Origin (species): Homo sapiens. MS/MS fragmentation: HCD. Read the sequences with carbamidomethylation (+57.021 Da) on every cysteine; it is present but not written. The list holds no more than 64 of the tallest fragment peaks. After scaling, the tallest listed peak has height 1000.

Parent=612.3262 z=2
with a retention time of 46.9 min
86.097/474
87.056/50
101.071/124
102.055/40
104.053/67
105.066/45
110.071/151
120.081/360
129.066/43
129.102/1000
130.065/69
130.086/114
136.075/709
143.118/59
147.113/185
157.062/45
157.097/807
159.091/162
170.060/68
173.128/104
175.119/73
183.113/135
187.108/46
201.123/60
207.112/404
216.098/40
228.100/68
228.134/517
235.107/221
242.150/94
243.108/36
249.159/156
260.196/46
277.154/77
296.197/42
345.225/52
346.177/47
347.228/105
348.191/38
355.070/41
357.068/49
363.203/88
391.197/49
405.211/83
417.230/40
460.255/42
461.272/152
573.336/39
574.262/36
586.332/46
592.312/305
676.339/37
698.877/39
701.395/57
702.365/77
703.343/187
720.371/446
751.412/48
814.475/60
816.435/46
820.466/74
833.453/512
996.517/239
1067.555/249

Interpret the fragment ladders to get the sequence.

The neutral mass of the precursor (m/z 612.3262, 2+) is 1222.638 Da.

We read the y series from the C-terminus, starting from water plus a proton (19.018):
y1 147.113: +128.095 = K
y2 260.196: +113.083 = L/I
y3 347.228: +87.032 = S
y4 461.272: +114.044 = N
y5 592.312: +131.040 = M
y6 720.371: +128.059 = Q
y7 833.453: +113.082 = L/I
y8 996.517: +163.064 = Y
y9 1067.555: +71.038 = A
Remaining mass between the last y ion and MH+: 156.09 = possibly R, or G + V (order not shown)

From the N-terminus, the b series, with one proton (1.007) as its origin:
b ion 157.097: +156.090 = possibly R, or G + V (order not shown)
b ion 228.134: +71.037 = A
b ion 391.197: +163.063 = Y

Partial sequence: [156.090 Da]AYLQMNSLK. I and L are not distinguished.

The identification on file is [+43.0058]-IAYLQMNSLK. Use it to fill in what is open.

156.090 Da is [+43.0058]-I, whose residues add up to 156.090.
Its calculated mass is 1222.638 Da, and the precursor gives 1222.638.

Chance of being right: 99%
Assignments: [(86.097, "imm(L/I)"), (87.056, "imm(N)"), (101.071, "imm(Q)"), (104.053, "imm(M)"), (129.102, "a1+"), (130.086, "y1-NH3+"), (136.075, "imm(Y)"), (147.113, "y1+"), (157.097, "b1+"), (173.128, "internal SL-CO"), (183.113, "internal SL-H2O"), (201.123, "internal SL"), (207.112, "internal AY-CO"), (228.134, "b2+"), (235.107, "internal AY"), (242.150, "internal LQ"), (249.159, "internal YL-CO"), (260.196, "y2+"), (277.154, "internal YL"), (347.228, "y3+"), (348.191, "internal AYL"), (363.203, "a3+"), (391.197, "b3+"), (405.211, "internal YLQ"), (417.230, "y7++"), (461.272, "y4+"), (592.312, "y5+"), (702.365, "y6-H2O+"), (703.343, "y6-NH3+"), (720.371, "y6+"), (816.435, "y7-NH3+"), (833.453, "y7+"), (996.517, "y8+"), (1067.555, "y9+")]